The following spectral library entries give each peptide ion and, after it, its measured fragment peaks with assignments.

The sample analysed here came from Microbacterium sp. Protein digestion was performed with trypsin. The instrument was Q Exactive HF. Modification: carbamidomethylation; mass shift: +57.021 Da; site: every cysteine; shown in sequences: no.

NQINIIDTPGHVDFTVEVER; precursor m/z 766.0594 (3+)
159.092 7
175.119 26 y1
184.072 7
200.103 7
200.139 24 internal IN-CO
201.123 6 internal TV
209.056 9
226.082 43 b2-NH3
228.135 48 internal IN
243.109 100 b2
293.160 7
339.165 9 b3-NH3
341.219 12 internal INI
342.131 12
356.192 29 b3
453.210 7 b4-NH3
532.275 6 y4
622.525 6
653.324 11
674.337 6
732.385 7 y6
771.401 77
839.407 20
879.453 17 y7
918.461 28
994.483 30 y8
1093.552 25 y9
1287.637 7 y11
1379.611 6
1384.682 44 y12
1600.766 18 y14
Confidence: high

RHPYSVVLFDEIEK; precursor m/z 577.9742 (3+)
120.081 75 F immonium
129.102 91 y1-H2O
130.065 62
136.076 63 Y immonium
139.098 22
141.102 60
147.113 26 y1
159.091 16
169.097 69
170.060 25
175.119 20
185.165 57
192.102 25
215.139 19
243.135 20
245.077 20
258.147 18 y2-H2O
294.168 29 b2
585.341 19
623.305 27 b5-H2O
633.312 25 y5
641.319 24 b5
656.369 25
723.452 100
740.383 97 b6
775.386 19
780.372 63 y6
781.390 22
839.447 19 b7
840.453 19 b7 isotope
845.440 25
891.541 61
893.458 31 y7
992.529 25 y8
Confidence: high

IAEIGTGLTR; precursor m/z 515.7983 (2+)
72.081 11
75.056 2
84.045 3 E-H2O immonium
86.097 100 L/I immonium
87.056 4
102.055 6 E immonium
110.072 32
120.081 1
129.103 2
136.076 16
143.118 38
147.112 1
157.134 30 a2
166.061 3
171.113 13
173.093 3 internal AE-CO
173.129 5
175.119 10 y1
185.128 43 b2
197.128 5 internal LT-H2O
201.087 7 internal AE
201.123 3
202.081 1
209.139 1
215.139 16 internal LT
225.124 1 internal EI-H2O
234.145 2
235.119 1
237.135 4
242.149 2
243.134 10 internal EI
254.151 1
259.141 1 y2-NH3
276.167 2 y2
286.177 1 a3
314.171 20 b3
314.211 1
347.229 2
383.202 1
386.205 1
389.247 1 y3
400.229 6
407.239 1
446.269 6 y4
547.323 5 y5
586.331 2 y6-H2O
588.372 2
604.341 41 y6
610.372 6
617.324 2
618.328 3
623.330 10
624.333 23 b7-H2O
659.413 2
667.392 7
717.422 19 y7
746.447 3
761.392 4
787.426 1
788.432 9
828.459 1 y8-H2O
830.448 5
846.466 22 y8
860.478 5
899.487 1 y9-H2O
917.496 19 y9
Confidence: high